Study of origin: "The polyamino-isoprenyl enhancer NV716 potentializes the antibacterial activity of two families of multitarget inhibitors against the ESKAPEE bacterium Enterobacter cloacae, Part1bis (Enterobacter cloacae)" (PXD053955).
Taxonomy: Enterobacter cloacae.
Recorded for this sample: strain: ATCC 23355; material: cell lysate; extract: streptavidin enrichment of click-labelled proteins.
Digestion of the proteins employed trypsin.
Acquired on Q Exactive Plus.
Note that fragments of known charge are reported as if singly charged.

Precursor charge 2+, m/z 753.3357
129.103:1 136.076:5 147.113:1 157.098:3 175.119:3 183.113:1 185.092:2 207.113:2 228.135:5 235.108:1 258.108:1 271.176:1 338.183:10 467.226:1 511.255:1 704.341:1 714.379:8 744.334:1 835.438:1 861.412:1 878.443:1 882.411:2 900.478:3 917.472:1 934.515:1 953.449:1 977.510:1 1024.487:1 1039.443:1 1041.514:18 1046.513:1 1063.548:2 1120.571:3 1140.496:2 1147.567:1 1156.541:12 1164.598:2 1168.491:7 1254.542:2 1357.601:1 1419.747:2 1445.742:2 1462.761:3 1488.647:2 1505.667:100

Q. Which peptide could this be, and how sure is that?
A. YADDAAFREEYR - 99%

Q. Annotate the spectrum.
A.
  136.08 immonium Y
  175.12 y1
  207.11 a2
  235.11 b2
  258.11 DAA internal
  338.18 y2
  467.23 y3
  744.33 prec-18^2+
  882.41 y6-17
  953.45 y7-17
  1024.49 y8-17
  1039.44 b9
  1041.51 y8
  1140.50 a10
  1156.54 y9
  1168.49 b10
  1254.54 y10-17
  1505.67 prec

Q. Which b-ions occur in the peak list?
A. b2, b9 and b10.